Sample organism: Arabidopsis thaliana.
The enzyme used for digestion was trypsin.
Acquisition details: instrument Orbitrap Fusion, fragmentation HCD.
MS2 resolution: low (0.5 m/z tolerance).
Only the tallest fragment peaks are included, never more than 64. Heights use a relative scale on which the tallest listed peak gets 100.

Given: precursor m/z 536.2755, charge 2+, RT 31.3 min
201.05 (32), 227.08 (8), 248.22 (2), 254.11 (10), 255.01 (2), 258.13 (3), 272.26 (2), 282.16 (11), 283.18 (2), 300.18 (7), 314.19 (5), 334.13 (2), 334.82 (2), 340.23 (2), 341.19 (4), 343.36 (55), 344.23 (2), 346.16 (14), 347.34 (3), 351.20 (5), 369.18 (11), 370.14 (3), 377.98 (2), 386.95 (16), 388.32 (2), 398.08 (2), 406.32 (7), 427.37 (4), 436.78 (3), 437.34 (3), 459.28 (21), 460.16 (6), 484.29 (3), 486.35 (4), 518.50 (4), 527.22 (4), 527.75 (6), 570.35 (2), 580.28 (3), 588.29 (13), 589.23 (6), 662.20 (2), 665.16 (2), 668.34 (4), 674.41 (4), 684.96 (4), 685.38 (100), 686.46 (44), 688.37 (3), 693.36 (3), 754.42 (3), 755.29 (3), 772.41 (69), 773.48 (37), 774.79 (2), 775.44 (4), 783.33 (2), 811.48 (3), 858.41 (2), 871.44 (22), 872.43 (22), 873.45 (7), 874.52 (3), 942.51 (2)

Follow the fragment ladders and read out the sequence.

In neutral form, the 2+ precursor at m/z 536.2755 has a mass of 1070.536 Da.

y ions: C-terminus first, starting mass water plus a proton (19.018):
y(n) 346.16: +327.14 = a stretch of undetermined residues
y(n) 459.28: +113.12 = L/I
y(n) 588.29: +129.01 = E
y(n) 685.38: +97.09 = P
y(n) 772.41: +87.03 = S
y(n) 871.44: +99.03 = V
Difference between MH+ and the last y ion: 200.10 = a mass that would fit A + E, or C + P, or L/I + S, or T + V

We read the b series from the N-terminus, starting from a proton (1.007):
b2 201.05: +200.04 = a mass that would fit A + E, or C + P, or L/I + S, or T + V
b3 300.18: +99.13 = V
b5 484.29: +184.11 = a mass that would fit A + L/I, or P + S
b(n) 783.33: +299.04 = a mass that would fit L/I + W
Last b ion to whole peptide (MH+, less water): 270.20 = a mass that would fit N + R

The complement of y 346.16 lies 56.94 from b 783.33: G

What the steps support is [200.04 Da]VSPELG[270.20 Da]; they leave the rest open. Leu and Ile weigh the same, so both are written L.

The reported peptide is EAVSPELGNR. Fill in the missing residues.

The gap of 200.04 is EA, calculated 200.080.
The gap of 270.20 is NR, calculated 270.144.
The whole peptide comes to 1070.536 Da, against 1070.536 measured.

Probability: 99%
Matched peaks:
201.05,b2
282.16,b3-H2O
300.18,b3
343.36,y6 2+
346.16,y3
369.18,b4-H2O
386.95,y7 2+
459.28,y4
460.16,y4 M+1
484.29,b5
527.22,p-H2O 2+
570.35,y5-H2O
588.29,y5
589.23,y5 M+1
668.34,y6-NH3
685.38,y6
686.46,y6 M+1
754.42,y7-H2O
772.41,y7
773.48,y7 M+1
783.33,b8
871.44,y8